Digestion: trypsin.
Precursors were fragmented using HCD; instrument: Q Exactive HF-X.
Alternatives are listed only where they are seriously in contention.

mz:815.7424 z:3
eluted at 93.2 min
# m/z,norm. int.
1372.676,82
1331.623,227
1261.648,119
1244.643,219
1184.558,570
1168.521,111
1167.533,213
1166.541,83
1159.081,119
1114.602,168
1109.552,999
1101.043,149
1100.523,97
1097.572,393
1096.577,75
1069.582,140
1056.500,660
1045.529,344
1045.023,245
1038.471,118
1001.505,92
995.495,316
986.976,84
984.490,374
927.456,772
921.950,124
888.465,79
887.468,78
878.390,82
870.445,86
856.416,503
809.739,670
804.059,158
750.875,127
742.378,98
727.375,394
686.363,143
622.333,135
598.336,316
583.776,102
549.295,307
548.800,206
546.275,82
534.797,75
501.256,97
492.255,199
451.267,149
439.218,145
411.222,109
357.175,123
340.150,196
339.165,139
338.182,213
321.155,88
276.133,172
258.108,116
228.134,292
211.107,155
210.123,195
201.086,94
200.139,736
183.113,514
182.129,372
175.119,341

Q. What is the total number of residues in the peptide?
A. Peptide length = 19 residues.

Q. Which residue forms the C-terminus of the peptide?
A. R (arginine).

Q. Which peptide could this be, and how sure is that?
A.
- QVEVFRQNLFQEAEEFLYR (0.99)

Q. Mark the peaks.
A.
mz,ion
175.119,y1
200.139,a2
201.086,internal EA
210.123,b2-H2O
211.107,b2-NH3
228.134,b2
258.108,internal QE
276.133,internal FQ
321.155,y2-NH3
338.182,y2
339.165,b3-H2O
340.150,b3-NH3
357.175,b3
439.218,b4-NH3
451.267,y3
492.255,b8-H2O^2
501.256,b8^2
546.275,internal FRQN
548.800,b9-H2O^2
549.295,b9-NH3^2
583.776,y9-H2O^2
598.336,y4
622.333,b10-H2O^2
686.363,b11-H2O^2
727.375,y5
742.378,b6-NH3
750.875,b12-H2O^2
809.739,precursor-H2O^3
856.416,y6
870.445,b7-NH3
887.468,b7
888.465,b7+i
921.950,y14^2
927.456,y7
984.490,b8-NH3
986.976,y15-NH3^2
995.495,y15^2
1001.505,b8
1038.471,y8-H2O
1045.023,y16^2
1045.529,b17-H2O^2
1056.500,y8
1096.577,b9-H2O
1097.572,b9-NH3
1100.523,y17-H2O^2
1101.043,y17-NH3^2
1109.552,y17^2
1114.602,b9
1159.081,y18^2
1166.541,y9-H2O
1167.533,y9-NH3
1184.558,y9
1244.643,b10-NH3
1261.648,b10
1331.623,y10
1372.676,b11-NH3

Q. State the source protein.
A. Proteasome activator complex subunit 2 (PSME2, Q9UL46), residues 16 to 34.

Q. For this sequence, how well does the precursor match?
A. With a calculated m/z of 815.7448, the error comes to -2.9 ppm.